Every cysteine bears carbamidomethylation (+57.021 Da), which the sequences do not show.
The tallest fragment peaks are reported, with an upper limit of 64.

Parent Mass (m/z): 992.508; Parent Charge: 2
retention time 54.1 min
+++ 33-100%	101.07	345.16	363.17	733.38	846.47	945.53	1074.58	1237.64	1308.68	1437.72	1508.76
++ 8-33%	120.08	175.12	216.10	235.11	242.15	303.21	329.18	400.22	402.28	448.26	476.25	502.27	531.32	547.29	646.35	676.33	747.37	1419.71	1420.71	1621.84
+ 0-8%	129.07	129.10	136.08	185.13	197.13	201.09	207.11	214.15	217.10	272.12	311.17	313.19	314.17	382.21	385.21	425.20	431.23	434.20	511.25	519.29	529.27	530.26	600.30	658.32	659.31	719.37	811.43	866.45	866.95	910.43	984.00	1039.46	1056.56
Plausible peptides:
- FSQLAEAYEVLSDEVKR (0.99)
Modified residues: none
Chemical formula: C88H138N22O30
Theoretical neutral mass: 1982.9949 Da
Matched intensity: 95%
Bonds covered: 15 of 16
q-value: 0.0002
Source protein: DnaJ homolog subfamily A member 3, mitochondrial (DNAJA3, Q96EY1)
Protein positions: 135-151
Precursor neutral mass: 1983.001 Da
Order taken from the database: F1-S2
Fragment annotation:
mz,ion
1237.64,y10
1308.68,y11
1437.72,y12
1508.76,y13
101.07,imm(Q)
1074.58,y9
846.47,y7
945.53,y8
363.17,b3
733.38,y6
345.16,b3-18
120.08,imm(F)
531.32,y4
175.12,y1
1621.84,y14
476.25,b4
216.10,int(SQ)
547.29,b5
329.18,int(SQL)
676.33,b6
400.22,int(SQLA)
646.35,y5
1420.71,y12-18 M+1
235.11,b2
1419.71,y12-18
242.15,int(QL)
747.37,b7
448.26,a4
303.21,y2
402.28,y3
201.09,int(AE)
866.95,y15-17^2
658.32,b6-18
185.13,int(LA)
214.15,int(QL-28)
530.26,b5-17
519.29,a5
207.11,a2
272.12,int(AEA)
136.08,imm(Y)
311.17,int(SQL-18)
314.17,int(LAE)
1056.56,y9-18
659.31,b6-17
313.19,int(QLA)
217.10,b2-18
385.21,int(LAEA)
866.45,y15-18^2
984.00,parent-17^2
811.43,y14^2
910.43,b8
1039.46,b9
719.37,y12^2

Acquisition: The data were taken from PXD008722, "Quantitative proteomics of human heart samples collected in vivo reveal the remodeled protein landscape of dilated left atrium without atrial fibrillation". Sample source (organism): Homo sapiens. Sample details: material: right atrium biopsy; clinical group: mitral valve regurgitation; fraction: 9. Protease for the digest: trypsin. Run on Q Exactive, fragmented with HCD.